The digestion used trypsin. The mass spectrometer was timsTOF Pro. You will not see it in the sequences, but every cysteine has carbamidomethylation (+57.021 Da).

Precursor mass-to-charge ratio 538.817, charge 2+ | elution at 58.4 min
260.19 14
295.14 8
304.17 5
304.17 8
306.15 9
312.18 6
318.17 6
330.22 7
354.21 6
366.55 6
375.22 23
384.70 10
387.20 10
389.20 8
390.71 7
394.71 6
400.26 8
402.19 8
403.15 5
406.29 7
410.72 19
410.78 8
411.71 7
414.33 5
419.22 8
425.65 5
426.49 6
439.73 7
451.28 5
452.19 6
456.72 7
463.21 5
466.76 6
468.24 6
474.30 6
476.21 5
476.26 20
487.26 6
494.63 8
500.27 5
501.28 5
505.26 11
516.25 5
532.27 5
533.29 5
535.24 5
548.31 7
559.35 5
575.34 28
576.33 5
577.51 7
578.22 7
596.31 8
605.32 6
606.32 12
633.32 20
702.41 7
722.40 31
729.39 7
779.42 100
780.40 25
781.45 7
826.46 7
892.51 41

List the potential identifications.
ALLGFVTDLK - confident

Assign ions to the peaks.
y7 779.42; y8 892.51; y6 722.40; y5 575.34; y3 375.22; y4 476.26; y2 260.19; b7 702.41; int FVTD 463.21

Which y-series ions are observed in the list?
y2, y3, y4, y5, y6, y7 and y8.